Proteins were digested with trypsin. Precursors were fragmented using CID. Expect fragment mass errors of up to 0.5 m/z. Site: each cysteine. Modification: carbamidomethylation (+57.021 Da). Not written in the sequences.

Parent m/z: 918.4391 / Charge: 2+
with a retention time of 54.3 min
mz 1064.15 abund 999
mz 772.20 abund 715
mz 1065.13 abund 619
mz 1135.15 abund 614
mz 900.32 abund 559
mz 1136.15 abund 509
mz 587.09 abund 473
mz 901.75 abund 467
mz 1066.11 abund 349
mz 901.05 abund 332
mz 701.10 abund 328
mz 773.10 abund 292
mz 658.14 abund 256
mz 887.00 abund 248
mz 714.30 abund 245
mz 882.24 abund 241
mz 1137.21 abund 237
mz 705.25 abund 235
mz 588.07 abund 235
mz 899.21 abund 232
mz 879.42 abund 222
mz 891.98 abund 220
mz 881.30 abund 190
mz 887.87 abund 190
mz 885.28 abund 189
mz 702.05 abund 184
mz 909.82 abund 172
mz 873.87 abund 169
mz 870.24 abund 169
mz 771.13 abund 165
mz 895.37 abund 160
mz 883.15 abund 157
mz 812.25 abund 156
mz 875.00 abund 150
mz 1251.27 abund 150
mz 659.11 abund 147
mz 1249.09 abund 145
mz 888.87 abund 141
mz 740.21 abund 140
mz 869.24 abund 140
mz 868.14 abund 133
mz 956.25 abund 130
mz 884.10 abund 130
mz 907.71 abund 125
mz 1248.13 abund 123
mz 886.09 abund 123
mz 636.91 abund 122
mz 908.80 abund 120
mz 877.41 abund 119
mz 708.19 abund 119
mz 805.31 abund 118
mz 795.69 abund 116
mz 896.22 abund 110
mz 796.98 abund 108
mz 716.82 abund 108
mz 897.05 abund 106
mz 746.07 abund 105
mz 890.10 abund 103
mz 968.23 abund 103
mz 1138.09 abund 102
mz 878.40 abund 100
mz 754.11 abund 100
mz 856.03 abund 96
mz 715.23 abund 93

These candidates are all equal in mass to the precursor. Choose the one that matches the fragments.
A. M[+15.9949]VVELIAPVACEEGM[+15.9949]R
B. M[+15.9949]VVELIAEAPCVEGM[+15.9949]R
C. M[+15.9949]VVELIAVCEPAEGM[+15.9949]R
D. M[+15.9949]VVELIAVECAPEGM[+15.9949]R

Answer: A

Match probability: 0.95
Labelled peaks: 1064.15 y9 | 772.20 b7 | 1065.13 y9+i | 1135.15 y10 | 1136.15 y10+i | 701.10 b6 | 773.10 b7+i | 588.07 b5 | 702.05 b6+i | 869.24 b8 | 868.14 y7 | 636.91 y5 | 796.98 y6 | 968.23 b9 | 754.11 b7-H2O